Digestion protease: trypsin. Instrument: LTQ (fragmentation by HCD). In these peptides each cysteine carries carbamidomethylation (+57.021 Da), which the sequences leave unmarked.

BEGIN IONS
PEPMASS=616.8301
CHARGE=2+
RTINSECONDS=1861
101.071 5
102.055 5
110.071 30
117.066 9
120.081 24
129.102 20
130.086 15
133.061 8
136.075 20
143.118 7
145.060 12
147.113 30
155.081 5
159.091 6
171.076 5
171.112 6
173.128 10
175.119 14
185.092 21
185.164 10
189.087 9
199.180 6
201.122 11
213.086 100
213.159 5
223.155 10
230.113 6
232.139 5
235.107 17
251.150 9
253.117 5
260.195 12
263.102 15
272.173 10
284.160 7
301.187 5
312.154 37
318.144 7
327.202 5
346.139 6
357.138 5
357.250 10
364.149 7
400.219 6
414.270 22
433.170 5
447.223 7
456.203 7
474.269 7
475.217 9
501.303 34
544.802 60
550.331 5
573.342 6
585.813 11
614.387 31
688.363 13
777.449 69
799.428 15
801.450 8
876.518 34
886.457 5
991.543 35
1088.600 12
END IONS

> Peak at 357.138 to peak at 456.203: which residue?
A residue mass of 99.068, that of valine (V), matches the observed gap of 99.065.

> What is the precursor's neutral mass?
Evaluating 2 × (m/z − 1.00728) gives 1231.646 Da.

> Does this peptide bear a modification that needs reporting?
Modifications to report: none.

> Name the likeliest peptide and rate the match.
GSPDVYLSGPIK
P(correct): 99%

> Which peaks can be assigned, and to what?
{"PD internal": 213.086, "y7": 777.449, "y10²⁺": 544.802, "PDV internal": 312.154, "y9": 991.543, "y8": 876.518, "y5": 501.303, "y6": 614.387, "y1": 147.113, "y4": 414.270, "SP internal": 185.092, "y1-H2O": 129.102, "Imm-Y": 136.075, "y1-NH3": 130.086, "y10": 1088.600, "y2": 260.195, "b2": 145.060, "LS internal": 201.122, "y3": 357.250, "LS-CO internal": 173.128, "a2": 117.066, "PDVY internal": 475.217, "b5": 456.203, "b4": 357.138, "GP internal": 155.081}

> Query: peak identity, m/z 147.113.
The peak at m/z 147.113 is the ion y1, which here means the last residue (K), charge 1+.